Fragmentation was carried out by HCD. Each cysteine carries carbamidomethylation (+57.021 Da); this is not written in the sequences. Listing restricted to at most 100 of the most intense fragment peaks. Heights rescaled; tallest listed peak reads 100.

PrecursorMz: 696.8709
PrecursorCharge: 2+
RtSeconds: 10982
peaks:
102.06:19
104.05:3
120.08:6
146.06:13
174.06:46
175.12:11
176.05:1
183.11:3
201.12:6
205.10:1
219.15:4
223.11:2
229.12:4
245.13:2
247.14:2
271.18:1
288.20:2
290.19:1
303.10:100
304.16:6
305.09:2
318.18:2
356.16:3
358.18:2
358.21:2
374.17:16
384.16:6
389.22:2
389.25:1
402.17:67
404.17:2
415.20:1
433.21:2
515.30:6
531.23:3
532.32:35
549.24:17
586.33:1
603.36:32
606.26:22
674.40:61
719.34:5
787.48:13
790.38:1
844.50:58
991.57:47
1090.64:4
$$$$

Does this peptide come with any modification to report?
Yes, the peptide is modified: acetylation on the N-terminus.

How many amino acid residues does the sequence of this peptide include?
Residue count: 12.

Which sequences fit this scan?
(ac)-MEVFGIAAPFLR
ID confidence: high, 99%
Competing matches: none

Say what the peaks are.
175.12 y1
288.20 y2
532.32 y4
603.36 y5
674.40 y6
787.48 y7
844.50 y8
991.57 y9
1090.64 y10
174.06 b1
303.10 b2
402.17 b3
549.24 b4
606.26 b5
719.34 b6
790.38 b7
271.18 y2-NH3
515.30 y4-NH3
586.33 y5-NH3
384.16 b3-H2O
531.23 b4-H2O
146.06 a1
374.17 a3
201.12 int(EV-CO)
205.10 int(FG)
219.15 int(VF-CO)
229.12 int(EV)
245.13 int(PF)
247.14 int(VF)
304.16 int(VFG)
318.18 int(FGI)
358.21 int(PFL)
389.22 int(FGIA)
433.21 int(EVFG)
102.06 immonium E
104.05 immonium M
120.08 immonium F

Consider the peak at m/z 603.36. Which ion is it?
The peak at m/z 603.36 comes from y5, that is, the last 5 residues (APFLR), charge 1+.

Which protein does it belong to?
Myosin-3 (MYH3, P11055), residues 7 to 18.